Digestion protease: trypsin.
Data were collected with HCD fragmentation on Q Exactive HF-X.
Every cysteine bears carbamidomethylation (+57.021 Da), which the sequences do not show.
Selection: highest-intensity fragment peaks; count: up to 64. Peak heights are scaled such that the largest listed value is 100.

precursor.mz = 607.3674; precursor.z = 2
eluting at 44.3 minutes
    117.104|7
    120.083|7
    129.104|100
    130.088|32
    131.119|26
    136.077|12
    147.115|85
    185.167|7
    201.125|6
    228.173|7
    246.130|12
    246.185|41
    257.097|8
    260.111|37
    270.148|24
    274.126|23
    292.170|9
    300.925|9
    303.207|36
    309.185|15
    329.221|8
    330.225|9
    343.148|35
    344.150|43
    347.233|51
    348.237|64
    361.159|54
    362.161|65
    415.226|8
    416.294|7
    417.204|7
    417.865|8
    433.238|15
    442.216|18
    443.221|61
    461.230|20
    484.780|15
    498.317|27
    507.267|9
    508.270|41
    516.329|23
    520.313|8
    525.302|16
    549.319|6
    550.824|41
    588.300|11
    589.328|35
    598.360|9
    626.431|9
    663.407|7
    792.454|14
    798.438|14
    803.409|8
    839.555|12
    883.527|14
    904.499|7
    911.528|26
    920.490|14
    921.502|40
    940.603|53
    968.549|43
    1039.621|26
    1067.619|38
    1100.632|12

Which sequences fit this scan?
LCTGRPLIGVK
Certainty: 99%

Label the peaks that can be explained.
y1-H2O 129.104, y1-NH3 130.088, y1 147.115, y2-H2O 228.173, a2 246.130, y2 246.185, b2 274.126, y3 303.207, y4 416.294, b9^2+ 484.780, b10-H2O^2+ 525.302, y10^2+ 550.824, b5 588.300, precursor-H2O^2+ 598.360, y6 626.431, b7 798.438, y8 839.555, a8 883.527, b8 911.528, y9 940.603, b9 968.549, a10 1039.621, b10 1067.619, y10 1100.632

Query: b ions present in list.
b2, b5, b7, b8, b9 and b10.

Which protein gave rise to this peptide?
Sugar-phosphatase (CKN69_08845, A0A7Z8CZP3, Carnobacterium divergens), residues 41 to 51.

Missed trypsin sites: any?
None were missed.

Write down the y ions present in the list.
y1, y2, y3, y4, y6, y8, y9 and y10.